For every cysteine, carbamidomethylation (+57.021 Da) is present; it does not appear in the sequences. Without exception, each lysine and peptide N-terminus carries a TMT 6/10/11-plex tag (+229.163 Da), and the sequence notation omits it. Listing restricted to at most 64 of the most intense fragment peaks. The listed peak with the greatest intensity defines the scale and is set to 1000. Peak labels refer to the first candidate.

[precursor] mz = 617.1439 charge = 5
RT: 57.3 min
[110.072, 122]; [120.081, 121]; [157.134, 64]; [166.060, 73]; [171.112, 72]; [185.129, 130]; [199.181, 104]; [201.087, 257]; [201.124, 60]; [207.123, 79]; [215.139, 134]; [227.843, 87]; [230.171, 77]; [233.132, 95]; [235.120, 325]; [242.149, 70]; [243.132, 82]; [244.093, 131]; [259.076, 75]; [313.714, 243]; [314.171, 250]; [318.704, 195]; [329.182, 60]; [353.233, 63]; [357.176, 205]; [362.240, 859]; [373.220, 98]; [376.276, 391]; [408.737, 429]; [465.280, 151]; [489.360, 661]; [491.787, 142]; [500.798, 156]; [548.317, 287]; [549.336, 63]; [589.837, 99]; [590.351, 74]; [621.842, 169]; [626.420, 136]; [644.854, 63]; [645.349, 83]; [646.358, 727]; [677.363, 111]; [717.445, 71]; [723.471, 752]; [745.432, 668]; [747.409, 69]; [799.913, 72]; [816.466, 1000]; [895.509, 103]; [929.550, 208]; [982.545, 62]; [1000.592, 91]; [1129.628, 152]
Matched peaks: 376.276 = y1 +K; 489.360 = y2 +L; 626.420 = y3 +H; 313.714 = y3++; 723.471 = y4 +P; 362.240 = y4++; 895.509 = y6 +GD; 982.545 = y7 +S; 491.787 = y7++; 548.317 = y8++ +L; 621.842 = y9++ +M(ox); 799.913 = y12++ +DLQ; 646.358 = b4; 745.432 = b5 +V; 816.466 = b6 +A; 929.550 = b7 +L; 1000.592 = b8 +A; 1129.628 = b9 +E; 589.837 = y9-CH4SO++; 677.363 = y10-NH3++; 157.134 = internal AL-CO; 171.112 = internal VA; 185.129 = internal AL; 201.087 = internal AE; 201.124 = internal LS; 207.123 = internal PH-CO; 215.139 = internal EI-CO; 235.120 = internal PH; 242.149 = internal LQ; 243.132 = internal EI; 244.093 = internal GAD; 314.171 = internal LAE; 357.176 = internal DLQ; 110.072 = Imm-H; 230.171 = tag ion
ID: VTSEVALAEILGADLQM(ox)LSGDPHLK [firm]
Mods: oxidation on M17 | Chemical formula: C130[13C]8H231N31[15N]2O43S | Precursor error: -0.1 ppm | Matched intensity: 81% | Bonds covered: 15 of 24 | From protein: Retinol-binding protein 3 (RBP3, P10745) | Location: 975-999 | Species: Homo sapiens | Precursor neutral mass: 3080.683 Da | Stretches of unproven order: V1-E4, I10-A13, D14-Q16, G20-D21

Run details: Sampled organism(s): Homo sapiens. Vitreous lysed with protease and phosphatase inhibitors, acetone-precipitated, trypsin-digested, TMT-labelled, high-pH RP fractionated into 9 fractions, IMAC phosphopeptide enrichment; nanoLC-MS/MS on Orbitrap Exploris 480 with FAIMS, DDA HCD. Recorded for this sample: material: vitreous humor. The protein sample was treated with trypsin for digestion. Mass spectrometer: Orbitrap Exploris 480. Fragmentation method: HCD.